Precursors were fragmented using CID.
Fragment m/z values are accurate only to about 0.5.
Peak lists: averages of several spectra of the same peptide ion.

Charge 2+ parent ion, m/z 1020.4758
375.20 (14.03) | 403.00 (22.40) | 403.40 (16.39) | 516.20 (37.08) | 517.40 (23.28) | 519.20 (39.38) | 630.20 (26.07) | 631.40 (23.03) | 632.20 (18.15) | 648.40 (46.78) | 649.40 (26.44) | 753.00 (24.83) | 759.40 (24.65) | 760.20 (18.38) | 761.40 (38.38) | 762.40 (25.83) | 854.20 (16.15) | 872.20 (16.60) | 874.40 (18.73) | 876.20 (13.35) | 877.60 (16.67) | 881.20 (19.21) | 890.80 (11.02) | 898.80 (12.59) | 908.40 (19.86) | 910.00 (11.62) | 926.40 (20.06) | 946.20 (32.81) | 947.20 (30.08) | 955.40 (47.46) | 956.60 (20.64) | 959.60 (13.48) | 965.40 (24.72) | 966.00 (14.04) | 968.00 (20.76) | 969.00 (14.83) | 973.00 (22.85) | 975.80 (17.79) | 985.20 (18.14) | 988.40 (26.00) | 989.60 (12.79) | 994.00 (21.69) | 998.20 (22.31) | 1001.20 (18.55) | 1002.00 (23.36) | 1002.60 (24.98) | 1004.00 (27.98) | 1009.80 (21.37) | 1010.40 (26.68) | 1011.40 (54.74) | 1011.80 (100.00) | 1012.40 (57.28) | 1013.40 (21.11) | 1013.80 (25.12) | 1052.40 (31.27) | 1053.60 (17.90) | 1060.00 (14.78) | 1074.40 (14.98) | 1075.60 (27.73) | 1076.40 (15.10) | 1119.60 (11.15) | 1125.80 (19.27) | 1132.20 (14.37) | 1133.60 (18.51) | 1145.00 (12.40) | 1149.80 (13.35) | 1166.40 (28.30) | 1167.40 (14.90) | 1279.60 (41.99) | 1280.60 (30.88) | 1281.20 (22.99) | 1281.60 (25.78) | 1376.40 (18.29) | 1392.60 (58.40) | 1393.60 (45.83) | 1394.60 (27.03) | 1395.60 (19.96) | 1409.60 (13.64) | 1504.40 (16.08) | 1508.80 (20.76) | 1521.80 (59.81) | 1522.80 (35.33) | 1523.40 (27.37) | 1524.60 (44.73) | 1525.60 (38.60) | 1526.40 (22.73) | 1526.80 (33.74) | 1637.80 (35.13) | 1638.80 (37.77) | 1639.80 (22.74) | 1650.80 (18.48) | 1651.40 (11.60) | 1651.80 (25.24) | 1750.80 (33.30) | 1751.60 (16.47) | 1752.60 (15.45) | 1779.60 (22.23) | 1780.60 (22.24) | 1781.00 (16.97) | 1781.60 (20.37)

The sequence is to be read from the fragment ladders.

Precursor record: m/z 1020.4758 | charge 2+ | neutral mass 2038.937 Da.

The y ladder begins at 19.018 (water plus a proton) and is read from the C-terminus:
y 519.20: +500.18 = residues left unassigned
y 648.40: +129.20 = E
y 761.40: +113.00 = L/I
y 908.40: +147.00 = F
y 965.40: +57.00 = G
y 1052.40: +87.00 = S
y 1166.40: +114.00 = N
y 1409.60: +243.20 = tentatively D + K/Q, or E + N, or G + W, or R + S, order unknown
y 1524.60: +115.00 = D
y 1637.80: +113.20 = L/I
y 1750.80: +113.00 = L/I
From the final y ion to the full peptide (MH+): 289.14 = tentatively C + W, order unknown

b-ion series, N-terminus onward, starting at 1.007 (a proton):
b 403.40: +402.39 = residues left unassigned
b 516.20: +112.80 = L/I
b 759.40: +243.20 = tentatively D + K/Q, or E + N, or G + W, or R + S, order unknown
b 874.40: +115.00 = D
b 988.40: +114.00 = N
b 1075.60: +87.20 = S
b 1279.60: +204.00 = tentatively C + T, or F + G, or G + M(+15.99), order unknown
b 1392.60: +113.00 = L/I
b 1521.80: +129.20 = E
b 1650.80: +129.00 = E
b 1779.60: +128.80 = E
From the last b ion to the whole peptide (MH+, less water): 242.33 = tentatively E + L/I, or K/Q + N, order unknown

Joining the ladders at b 759.40 and y 1409.60: 128.05 = K/Q

These singly charged ions give only part of the sequence: [289.14]LLD(K/Q)DNSGFLEEE[242.33]. Leu and Ile weigh the same, so both are written L.

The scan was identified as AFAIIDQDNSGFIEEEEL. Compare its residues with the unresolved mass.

Gap 289.14 -> AFA (289.143)
Gap 242.33 -> EL (242.127)
The peptide's calculated mass is 2038.937 Da.

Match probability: 0.99
Ions assigned:
519.20	y4
648.40	y5 +E
761.40	y6 +I
908.40	y7 +F
965.40	y8 +G
1052.40	y9 +S
1166.40	y10 +N
1409.60	y12 +QD
1524.60	y13 +D
1637.80	y14 +I
1750.80	y15 +I
403.40	b4
516.20	b5 +I
759.40	b7 +DQ
874.40	b8 +D
988.40	b9 +N
1075.60	b10 +S
1279.60	b12 +GF
1392.60	b13 +I
1521.80	b14 +E
1650.80	b15 +E
1779.60	b16 +E
630.20	y5-H2O
375.20	a4
1011.80	parent-H2O 2+
1012.40	parent-NH3 2+
989.60	b9 13C
1053.60	y9 13C
1076.40	b10 13C
1167.40	y10 13C
1280.60	b12 13C
1393.60	b13 13C
1522.80	b14 13C
1525.60	y13 13C
1638.80	y14 13C
1780.60	b16 13C